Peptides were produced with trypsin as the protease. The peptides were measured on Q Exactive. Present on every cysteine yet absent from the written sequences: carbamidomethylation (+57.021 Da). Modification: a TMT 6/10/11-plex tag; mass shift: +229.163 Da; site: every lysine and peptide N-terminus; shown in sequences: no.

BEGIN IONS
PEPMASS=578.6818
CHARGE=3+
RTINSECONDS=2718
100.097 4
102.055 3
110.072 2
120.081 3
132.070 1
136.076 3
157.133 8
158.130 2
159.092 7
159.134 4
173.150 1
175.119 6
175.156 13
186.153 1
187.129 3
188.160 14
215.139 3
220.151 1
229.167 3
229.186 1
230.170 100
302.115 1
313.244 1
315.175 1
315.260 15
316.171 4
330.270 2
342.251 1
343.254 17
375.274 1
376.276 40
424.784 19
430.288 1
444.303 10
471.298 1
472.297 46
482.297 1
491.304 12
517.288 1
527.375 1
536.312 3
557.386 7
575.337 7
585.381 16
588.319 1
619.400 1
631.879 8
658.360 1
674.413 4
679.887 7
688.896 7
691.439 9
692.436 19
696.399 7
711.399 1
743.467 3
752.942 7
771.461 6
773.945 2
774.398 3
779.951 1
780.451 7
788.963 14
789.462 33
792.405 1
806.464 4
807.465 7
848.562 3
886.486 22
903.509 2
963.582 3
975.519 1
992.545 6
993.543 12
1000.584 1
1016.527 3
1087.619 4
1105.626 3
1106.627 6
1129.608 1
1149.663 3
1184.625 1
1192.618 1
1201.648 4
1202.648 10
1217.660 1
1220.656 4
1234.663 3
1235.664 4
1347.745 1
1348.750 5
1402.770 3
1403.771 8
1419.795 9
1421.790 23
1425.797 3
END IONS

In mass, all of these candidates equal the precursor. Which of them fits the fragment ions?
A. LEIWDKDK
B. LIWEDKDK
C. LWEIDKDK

A. Matching the b and y ions to the spectrum gives 16 for A, 11 for B and 11 for C.

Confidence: 99%
Annotation:
m/z 102.055: Imm-E
m/z 159.092: Imm-W
m/z 230.170: tag ion
m/z 315.260: a1
m/z 343.254: b1
m/z 376.276: y1
m/z 424.784: y3^2
m/z 444.303: a2
m/z 472.297: b2
m/z 482.297: y4^2
m/z 491.304: y2
m/z 557.386: a3
m/z 575.337: y5^2
m/z 585.381: b3
m/z 588.319: internal DKD
m/z 631.879: y6^2
m/z 679.887: b7^2
m/z 696.399: y7^2
m/z 743.467: a4
m/z 771.461: b4
m/z 774.398: internal WDKD
m/z 848.562: y3
m/z 886.486: b5
m/z 963.582: y4
m/z 1149.663: y5